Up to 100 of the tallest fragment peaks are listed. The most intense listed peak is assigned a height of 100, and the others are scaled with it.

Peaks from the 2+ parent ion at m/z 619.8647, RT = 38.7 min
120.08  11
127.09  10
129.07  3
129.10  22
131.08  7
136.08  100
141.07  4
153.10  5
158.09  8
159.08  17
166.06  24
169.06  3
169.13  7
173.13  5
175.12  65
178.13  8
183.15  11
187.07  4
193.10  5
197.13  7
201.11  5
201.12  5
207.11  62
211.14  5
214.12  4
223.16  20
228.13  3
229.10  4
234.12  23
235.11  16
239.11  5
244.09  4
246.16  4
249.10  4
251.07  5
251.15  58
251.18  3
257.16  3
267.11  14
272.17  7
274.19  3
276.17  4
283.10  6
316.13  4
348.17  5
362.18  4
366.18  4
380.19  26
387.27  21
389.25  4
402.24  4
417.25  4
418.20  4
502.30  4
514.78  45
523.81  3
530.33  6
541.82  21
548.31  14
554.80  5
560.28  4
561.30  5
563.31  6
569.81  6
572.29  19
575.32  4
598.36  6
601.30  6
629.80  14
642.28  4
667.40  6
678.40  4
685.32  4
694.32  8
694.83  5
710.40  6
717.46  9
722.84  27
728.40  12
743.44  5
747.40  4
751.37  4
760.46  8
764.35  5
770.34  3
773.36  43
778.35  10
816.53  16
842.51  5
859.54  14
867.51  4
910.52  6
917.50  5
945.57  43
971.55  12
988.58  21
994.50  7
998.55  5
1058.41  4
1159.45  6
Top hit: LHEVTK[+43.0058]VLTR
Probability correct: 90%
Modifications: carbamylation on K6
Theoretical neutral mass: 1237.7143 Da
Matched intensity: 24%
Cleavages seen: 7 of 9
Protein's organism: Salpingoeca rosetta
Neutral mass: 1237.715 Da
Labelled peaks: 175.12 -> y(1), 251.15 -> b(2), 380.19 -> b(3), 988.58 -> y(8), 223.16 -> a(2), 859.54 -> y(7), 971.55 -> y(8)-NH3, 158.09 -> y(1)-NH3, 760.46 -> y(6), 563.31 -> y(9)²⁺, 554.80 -> y(9)-NH3²⁺, 842.51 -> y(7)-NH3, 743.44 -> y(6)-NH3, 348.17 -> internal HEV-H2O, 389.25 -> y(3), 366.18 -> internal HEV, 276.17 -> y(2), 362.18 -> b(3)-H2O, 523.81 -> b(9)-H2O²⁺

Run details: Proteolytic enzyme: trypsin.